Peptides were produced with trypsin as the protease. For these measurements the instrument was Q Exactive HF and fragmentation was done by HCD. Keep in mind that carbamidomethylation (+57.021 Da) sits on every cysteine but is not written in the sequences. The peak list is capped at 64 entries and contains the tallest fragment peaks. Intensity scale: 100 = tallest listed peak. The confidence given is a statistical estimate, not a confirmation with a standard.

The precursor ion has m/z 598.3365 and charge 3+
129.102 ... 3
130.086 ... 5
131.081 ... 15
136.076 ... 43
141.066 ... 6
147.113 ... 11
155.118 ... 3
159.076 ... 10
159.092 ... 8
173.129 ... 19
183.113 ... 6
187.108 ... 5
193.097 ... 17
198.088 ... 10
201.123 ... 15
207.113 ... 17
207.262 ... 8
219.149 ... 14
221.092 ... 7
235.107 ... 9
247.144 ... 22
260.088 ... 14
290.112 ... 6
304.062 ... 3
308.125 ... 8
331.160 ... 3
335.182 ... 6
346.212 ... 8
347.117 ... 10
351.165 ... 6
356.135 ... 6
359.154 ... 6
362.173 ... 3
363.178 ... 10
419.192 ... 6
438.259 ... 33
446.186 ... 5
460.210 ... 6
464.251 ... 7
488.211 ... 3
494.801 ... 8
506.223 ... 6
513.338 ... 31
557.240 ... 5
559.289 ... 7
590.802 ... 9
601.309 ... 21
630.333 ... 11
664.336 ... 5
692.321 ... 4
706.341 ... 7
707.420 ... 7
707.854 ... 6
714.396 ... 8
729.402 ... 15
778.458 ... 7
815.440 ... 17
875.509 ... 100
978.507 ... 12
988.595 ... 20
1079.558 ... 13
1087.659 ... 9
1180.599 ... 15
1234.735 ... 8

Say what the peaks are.
129.102,y1-H2O
130.086,y1-NH3
147.113,y1
173.129,a2
183.113,b2-H2O
201.123,b2
260.088,internal-SGD
346.212,internal-VFV
347.117,internal-SSGD
359.154,internal-SGDV
362.173,internal-DVF
363.178,internal-PAGH
419.192,internal-GDVF
438.259,y9^2+
494.801,y10^2+
513.338,y5
706.341,b7
707.420,y7
778.458,y8
875.509,y9
988.595,y10
1087.659,y11
1234.735,y12

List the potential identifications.
LSSGDVFVIPAGHPVAVK (confidence 99%)

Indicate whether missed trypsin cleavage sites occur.
No missed sites.

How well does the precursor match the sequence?
That is an error of -0.4 ppm, since the calculated m/z is 598.3367.

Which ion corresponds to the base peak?
m/z 875.509 is due to y9, that is, the last 9 residues (PAGHPVAVK), charge 1+.